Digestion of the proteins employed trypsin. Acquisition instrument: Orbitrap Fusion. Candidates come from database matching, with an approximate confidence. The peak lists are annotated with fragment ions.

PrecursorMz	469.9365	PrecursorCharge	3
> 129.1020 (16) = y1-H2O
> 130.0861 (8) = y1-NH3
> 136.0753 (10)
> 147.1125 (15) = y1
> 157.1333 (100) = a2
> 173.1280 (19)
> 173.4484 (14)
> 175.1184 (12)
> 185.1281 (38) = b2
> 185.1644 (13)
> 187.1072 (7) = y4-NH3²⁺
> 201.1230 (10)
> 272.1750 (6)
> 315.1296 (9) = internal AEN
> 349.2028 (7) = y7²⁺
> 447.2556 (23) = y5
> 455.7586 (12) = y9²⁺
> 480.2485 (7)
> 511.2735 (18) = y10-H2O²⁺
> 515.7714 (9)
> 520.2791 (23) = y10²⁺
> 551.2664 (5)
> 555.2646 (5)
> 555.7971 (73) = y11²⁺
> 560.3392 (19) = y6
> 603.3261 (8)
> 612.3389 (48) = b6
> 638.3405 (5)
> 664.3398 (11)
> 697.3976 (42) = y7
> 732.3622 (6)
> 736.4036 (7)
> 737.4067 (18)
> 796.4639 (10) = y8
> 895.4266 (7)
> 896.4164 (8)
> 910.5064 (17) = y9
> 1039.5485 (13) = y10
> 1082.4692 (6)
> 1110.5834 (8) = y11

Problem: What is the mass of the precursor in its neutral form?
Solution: The neutral mass is 1406.788 Da, from (m/z − 1.00728) × 3.

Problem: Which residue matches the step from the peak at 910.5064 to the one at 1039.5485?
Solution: The match is glutamate (E): gap 129.0421, residue mass 129.0426.

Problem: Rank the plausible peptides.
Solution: AIIAENVHIGSGVK
Chance of being right: 0.99

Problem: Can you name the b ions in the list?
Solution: b2 and b6.

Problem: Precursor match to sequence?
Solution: Referenced to the computed m/z of 469.9367, the error is -0.3 ppm.

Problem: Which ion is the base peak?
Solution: The peak at m/z 157.1333 is assigned to a2, which represents the first 2 residues (AI), charge 1+, minus CO.